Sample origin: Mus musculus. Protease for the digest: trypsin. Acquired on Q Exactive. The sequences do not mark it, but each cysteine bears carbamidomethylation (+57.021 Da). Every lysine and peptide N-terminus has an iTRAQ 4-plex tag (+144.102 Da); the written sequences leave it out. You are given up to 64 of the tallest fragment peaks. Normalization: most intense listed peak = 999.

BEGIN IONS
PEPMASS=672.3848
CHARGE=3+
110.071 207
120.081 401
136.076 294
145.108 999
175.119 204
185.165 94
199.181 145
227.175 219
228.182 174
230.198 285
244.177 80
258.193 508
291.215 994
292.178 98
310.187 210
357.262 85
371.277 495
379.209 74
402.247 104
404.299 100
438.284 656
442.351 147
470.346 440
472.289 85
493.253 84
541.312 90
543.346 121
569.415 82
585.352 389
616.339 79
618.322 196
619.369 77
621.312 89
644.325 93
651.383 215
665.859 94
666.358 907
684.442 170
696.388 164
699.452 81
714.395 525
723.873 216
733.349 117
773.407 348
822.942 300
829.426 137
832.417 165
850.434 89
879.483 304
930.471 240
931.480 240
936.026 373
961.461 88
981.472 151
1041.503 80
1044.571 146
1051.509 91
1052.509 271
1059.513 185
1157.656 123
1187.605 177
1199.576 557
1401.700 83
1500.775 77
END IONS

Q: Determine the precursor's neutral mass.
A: 2014.133 Da. Working: subtract the proton mass 1.00728 from the m/z, then multiply by 3.

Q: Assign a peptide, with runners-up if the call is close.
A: LLVVDKETDEFFK
How sure: confident, 99%

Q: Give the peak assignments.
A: cleaved tag at 145.108, y1 at 291.215, y8++ at 666.358, y2 at 438.284, y4 at 714.395, b1 at 258.193, b2 at 371.277, b3 at 470.346, imm. F at 120.081, y3 at 585.352, y10++ at 773.407, y12++ at 879.483, y11++ at 822.942, a1 at 230.198, y6 at 930.471, y6 iso1 at 931.480, y9++ at 723.873, b9++ at 651.383, DKET internal at 618.322, y7 at 1059.513, b5 at 684.442, y4-H2O at 696.388, a3 at 442.351, y5 at 829.426, b7++ at 543.346, KE internal at 402.247, b4 at 569.415, y7-H2O at 1041.503, VDKE internal at 616.339